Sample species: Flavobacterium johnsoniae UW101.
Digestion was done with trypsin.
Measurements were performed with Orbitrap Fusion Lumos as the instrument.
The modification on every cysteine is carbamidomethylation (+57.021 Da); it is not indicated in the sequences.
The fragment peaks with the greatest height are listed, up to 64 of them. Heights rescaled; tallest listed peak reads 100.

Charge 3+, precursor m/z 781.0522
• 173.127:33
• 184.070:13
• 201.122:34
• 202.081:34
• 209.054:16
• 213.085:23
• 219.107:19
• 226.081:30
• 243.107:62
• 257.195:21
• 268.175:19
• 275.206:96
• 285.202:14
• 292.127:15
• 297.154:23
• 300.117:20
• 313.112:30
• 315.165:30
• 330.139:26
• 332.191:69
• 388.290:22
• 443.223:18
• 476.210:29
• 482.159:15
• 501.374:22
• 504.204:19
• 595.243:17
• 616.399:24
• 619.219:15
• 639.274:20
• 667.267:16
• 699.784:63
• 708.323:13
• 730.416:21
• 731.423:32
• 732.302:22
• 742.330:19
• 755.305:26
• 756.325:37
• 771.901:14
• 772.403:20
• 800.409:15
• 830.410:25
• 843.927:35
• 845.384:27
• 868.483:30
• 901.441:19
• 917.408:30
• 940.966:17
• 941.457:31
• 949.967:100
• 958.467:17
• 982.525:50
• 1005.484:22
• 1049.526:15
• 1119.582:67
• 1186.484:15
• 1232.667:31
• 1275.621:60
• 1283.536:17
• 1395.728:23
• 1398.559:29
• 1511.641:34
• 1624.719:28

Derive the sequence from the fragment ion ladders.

The precursor at m/z 781.0522 with charge 3+ has a neutral mass of 2340.135 Da.

Series: y; read from: C-terminus; start: water plus a proton (19.018):
y2 275.206: +256.188 = a gap consistent with K + K
y3 388.290: +113.084 = L/I
y4 501.374: +113.084 = L/I
y5 616.399: +115.025 = D
y6 731.423: +115.024 = D
y7 868.483: +137.060 = H
y8 982.525: +114.042 = N
y9 1119.582: +137.057 = H
y10 1232.667: +113.085 = L/I
y11 1395.728: +163.061 = Y
Last y ion to MH+: 945.41 = a gap, left open

b ladder as read from the N-terminus, with a proton (1.007) as the base:
b2 201.122: +200.115 = tentatively L/I + S, or T + V, order unknown
b3 315.165: +114.043 = N
b4 443.223: +128.058 = Q
b(n) 742.330: +299.107 = a gap, left open

Between the cleavages of b 742.330 and y 1395.728, by the precursor mass: 204.09 = tentatively F + G, order unknown

Together the steps give {200.115}NQ{299.107}{204.09}YLHNHDDLL{256.188}, with each open stretch written as its mass. L is written for L/I.

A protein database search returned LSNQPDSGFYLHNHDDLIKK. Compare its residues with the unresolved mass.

LS weighs 200.116, for the gap of 200.115.
PDS weighs 299.112, for the gap of 299.107.
GF weighs 204.090, for the gap of 204.09.
KK weighs 256.190, for the gap of 256.188.
Its calculated mass is 2340.150 Da, and the precursor gives 2340.135.

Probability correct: 99%
Fragment ions: 173.13 a2; 184.07 internal SN-H2O; 201.12 b2; 202.08 internal SN; 213.09 internal PD; 243.11 internal NQ; 257.20 y2-H2O; 275.21 y2; 292.13 internal SGF; 297.15 b3-H2O; 300.12 internal PDS; 315.17 b3; 330.14 internal SNQ; 388.29 y3; 443.22 b4; 482.16 internal NHDD; 501.37 y4; 504.20 internal PDSGF; 616.40 y5; 667.27 internal PDSGFY; 731.42 y6; 742.33 b7; 771.90 y12^2; 772.40 y12^2+i; 800.41 y13^2; 843.93 y14^2; 868.48 y7; 901.44 y15^2; 940.97 y16-H2O^2; 941.46 y16-NH3^2; 949.97 y16^2; 982.53 y8; 1005.48 y17-NH3^2; 1119.58 y9; 1232.67 y10; 1395.73 y11